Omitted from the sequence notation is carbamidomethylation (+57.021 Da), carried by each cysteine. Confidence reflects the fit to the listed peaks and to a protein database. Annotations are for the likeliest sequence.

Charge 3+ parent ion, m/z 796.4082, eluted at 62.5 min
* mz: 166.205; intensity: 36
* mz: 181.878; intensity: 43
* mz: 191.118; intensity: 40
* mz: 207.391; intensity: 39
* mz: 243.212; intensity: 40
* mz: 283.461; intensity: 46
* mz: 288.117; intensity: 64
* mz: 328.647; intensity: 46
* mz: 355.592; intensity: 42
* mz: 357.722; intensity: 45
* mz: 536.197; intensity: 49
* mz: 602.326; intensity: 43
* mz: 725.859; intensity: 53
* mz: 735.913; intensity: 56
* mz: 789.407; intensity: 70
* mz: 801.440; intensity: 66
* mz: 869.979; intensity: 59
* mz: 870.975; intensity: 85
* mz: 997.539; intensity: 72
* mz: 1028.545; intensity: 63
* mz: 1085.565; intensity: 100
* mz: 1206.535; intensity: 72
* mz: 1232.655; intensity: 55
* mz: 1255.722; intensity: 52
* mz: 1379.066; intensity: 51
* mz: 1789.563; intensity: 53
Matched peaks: y5 602.326, y9 997.539, y14^2 801.440, y15^2 +H 869.979, b5 536.197, a2 191.118
Interpretation: AFDSDIHTLRPHPGQIEVAQR (fairly high)
Modifications: none
Calculated mass: 2386.2142 Da
Mass error: -4.8 ppm
Intensity explained: 23%
Cleavages seen: 5 of 20
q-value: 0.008
Protein match: Histidine ammonia-lyase (HAL, A0A671U271)
Residues: 377-397
Organism: Sparus aurata
Observed mass: 2386.203 Da
Order taken from the database: A1-D5, T8-H12, P13-I16, E17-R21

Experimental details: The sample was obtained from Sparus aurata. Conditions of this sample: material: liver; trial: overcrowding; time: 54 days. The sample was digested using trypsin. Instrument | Q Exactive.